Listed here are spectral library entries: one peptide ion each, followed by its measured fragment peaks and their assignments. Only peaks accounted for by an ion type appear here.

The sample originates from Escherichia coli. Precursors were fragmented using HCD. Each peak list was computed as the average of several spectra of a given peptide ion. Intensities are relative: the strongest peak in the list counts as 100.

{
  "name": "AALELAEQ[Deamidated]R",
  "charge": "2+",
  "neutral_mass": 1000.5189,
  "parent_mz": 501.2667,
  "mz_array": [86.097, 617.326, 746.368, 504.241, 143.082, 115.087, 256.166, 175.119, 859.453, 304.161, 433.204, 102.055, 728.358, 385.208, 201.087, 84.045, 158.092, 357.214, 356.219, 930.489, 287.135, 112.087, 173.092, 487.217, 367.199],
  "intensity_array": [100, 44, 37, 27, 21, 21, 18, 18, 15, 14, 8, 6, 6, 5, 4, 4, 3, 3, 2, 2, 2, 2, 1, 1, 1],
  "ann": ["Imm-L/I", "y5", "y6", "y4", "b2", "a2", "b3", "y1", "y7", "y2", "y3", "Imm-E", "y6-H2O", "b4", "int AE", "Imm-E-H2O", "y1-NH3", "a4", "int LEL", "y8", "y2-NH3", "Imm-R-NH3", "int AE-CO", "y4-NH3", "b4-H2O"]
}
ID confidence: high